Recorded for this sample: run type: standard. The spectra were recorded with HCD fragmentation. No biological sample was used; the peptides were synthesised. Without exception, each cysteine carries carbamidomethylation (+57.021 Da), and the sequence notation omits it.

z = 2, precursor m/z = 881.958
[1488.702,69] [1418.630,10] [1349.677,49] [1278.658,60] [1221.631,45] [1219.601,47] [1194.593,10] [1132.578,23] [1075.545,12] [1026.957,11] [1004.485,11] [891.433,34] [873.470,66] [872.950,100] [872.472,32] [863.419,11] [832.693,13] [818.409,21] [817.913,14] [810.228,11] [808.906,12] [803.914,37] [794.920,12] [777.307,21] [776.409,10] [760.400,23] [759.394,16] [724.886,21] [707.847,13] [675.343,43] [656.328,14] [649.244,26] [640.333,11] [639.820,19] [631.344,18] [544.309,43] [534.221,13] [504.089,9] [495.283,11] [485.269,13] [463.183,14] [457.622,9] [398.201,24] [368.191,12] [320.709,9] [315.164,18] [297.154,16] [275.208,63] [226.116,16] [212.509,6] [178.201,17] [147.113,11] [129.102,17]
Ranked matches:
#1 GVSAVAGPHDIGASPGDKK: secure, 99%
Elemental formula: C75H123N23O26
Theoretical neutral mass: 1761.9010 Da
Matched intensity: 70%
Matched peaks: a2 = 129.102, y1 = 147.113, b3-18 = 226.116, y2 = 275.208, b4-18 = 297.154, b4 = 315.164, internal-PGDK = 398.201, b6 = 485.269, y5 = 544.309, y6 = 631.344, y13^2 = 639.820, y14^2 = 675.343, y15^2 = 724.886, y8 = 759.394, y16^2 = 760.400, b9 = 776.409, y17-18^2 = 794.920, y17^2 = 803.914, b18^2 = 808.906, y9 = 872.472, prec-18^2 = 872.950, b10 = 891.433, b13 = 1132.578, b14 = 1219.601, y12 = 1221.631, y13 = 1278.658, y14 = 1349.677, b17 = 1488.702